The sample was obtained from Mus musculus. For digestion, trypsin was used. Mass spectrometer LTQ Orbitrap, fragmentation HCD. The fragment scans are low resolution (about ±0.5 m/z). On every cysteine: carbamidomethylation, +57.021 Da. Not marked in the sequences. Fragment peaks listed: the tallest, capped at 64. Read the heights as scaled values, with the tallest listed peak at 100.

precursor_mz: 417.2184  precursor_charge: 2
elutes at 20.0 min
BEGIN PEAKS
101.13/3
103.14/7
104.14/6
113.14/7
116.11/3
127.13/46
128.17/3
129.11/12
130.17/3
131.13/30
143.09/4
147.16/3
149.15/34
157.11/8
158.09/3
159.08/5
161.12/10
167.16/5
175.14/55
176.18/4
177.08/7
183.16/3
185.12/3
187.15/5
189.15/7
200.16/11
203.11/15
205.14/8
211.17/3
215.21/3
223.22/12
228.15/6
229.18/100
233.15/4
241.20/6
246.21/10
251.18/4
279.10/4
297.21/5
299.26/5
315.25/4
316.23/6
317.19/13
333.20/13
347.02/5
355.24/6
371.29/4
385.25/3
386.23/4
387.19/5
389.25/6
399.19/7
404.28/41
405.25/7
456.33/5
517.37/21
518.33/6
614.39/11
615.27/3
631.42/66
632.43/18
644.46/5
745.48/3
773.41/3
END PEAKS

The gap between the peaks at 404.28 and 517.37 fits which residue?
The distance between the peaks is 113.09, which fits the residue mass of leucine or isoleucine (L/I), 113.08.

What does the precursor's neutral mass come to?
832.422 Da = 2 × (m/z − 1.00728).

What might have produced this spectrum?
- AMNLASAR 99%

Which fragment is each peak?
229.18 = y2-NH3, 631.42 = y6, 175.14 = y1 or a2, 404.28 = y4, 517.37 = y5, 632.43 = y6 iso1, 203.11 = b2, 333.20 = y3, 317.19 = b3, 614.39 = y6-NH3, 246.21 = y2, 157.11 = y1-H2O, 405.25 = y4 iso1, 228.15 = y2-H2O, 518.33 = y5 iso1, 299.26 = b3-H2O, 315.25 = y3-H2O, 386.23 = y4-H2O, 615.27 = y6-NH3 iso1, 745.48 = y7-NH3, 185.12 = b2-H2O

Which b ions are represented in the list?
b2 and b3.